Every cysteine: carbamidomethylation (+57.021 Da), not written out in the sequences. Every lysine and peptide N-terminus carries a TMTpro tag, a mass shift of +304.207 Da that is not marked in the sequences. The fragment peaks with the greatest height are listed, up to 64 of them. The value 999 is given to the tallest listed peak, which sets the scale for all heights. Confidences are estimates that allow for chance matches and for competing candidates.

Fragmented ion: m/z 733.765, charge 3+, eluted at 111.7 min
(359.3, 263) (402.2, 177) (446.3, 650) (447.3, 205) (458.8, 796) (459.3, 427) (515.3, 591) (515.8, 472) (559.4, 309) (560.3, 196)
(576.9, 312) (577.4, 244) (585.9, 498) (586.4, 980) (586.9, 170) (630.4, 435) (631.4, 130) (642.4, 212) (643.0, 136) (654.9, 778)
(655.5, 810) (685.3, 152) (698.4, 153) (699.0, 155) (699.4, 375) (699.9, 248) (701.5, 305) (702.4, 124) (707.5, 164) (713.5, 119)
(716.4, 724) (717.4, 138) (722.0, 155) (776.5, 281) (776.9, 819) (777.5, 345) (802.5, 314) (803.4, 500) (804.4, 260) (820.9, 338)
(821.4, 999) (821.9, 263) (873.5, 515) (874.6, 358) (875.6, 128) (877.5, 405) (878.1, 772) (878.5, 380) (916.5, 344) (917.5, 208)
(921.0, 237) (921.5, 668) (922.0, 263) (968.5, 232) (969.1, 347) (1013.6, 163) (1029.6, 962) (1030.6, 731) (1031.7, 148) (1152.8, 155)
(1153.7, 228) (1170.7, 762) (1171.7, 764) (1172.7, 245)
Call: GASPWLLPTVATAALSLAR (confident)
Modified residues: only the fixed ones; Formula: C95[13C]7H168N24[15N]2O27; Theoretical neutral mass: 2198.2748 Da; Matched intensity: 45%; Cleavages seen: 10 of 18; Source protein: Phosphatidylserine decarboxylase proenzyme (psd, A0A291QJ23); Species: Streptomyces formicae; Neutral mass: 2198.273 Da; Stretches of unproven order: G1-W5, P8-V10, L17-R19
Identified fragments: y3 = 359.3, y4 = 446.3, y4 M+1 = 447.3, y5 = 559.4, y12++ = 585.9, y6 = 630.4, y6 M+1 = 631.4, y13++ = 642.4, b10-H2O++ = 654.9, y14++ = 699.0, b11++ = 699.9, y7 = 701.5, y7 M+1 = 702.4, b13-H2O++ = 776.5, y8 = 802.5, b5 = 803.4, b5 M+1 = 804.4, b14++ = 821.4, y9 = 873.5, y9 M+1 = 874.6, b15++ = 877.5, b6 = 916.5, b6 M+1 = 917.5, b16++ = 921.0, b7 = 1029.6, b7 M+1 = 1030.6, y12 = 1170.7

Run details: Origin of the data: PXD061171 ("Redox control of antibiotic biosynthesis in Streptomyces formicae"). The origin of the sample is Streptomyces formicae. Protein cleavage by trypsin. Setup: Orbitrap Eclipse, CID. Fragment masses are of low resolution, good to about 0.5 m/z.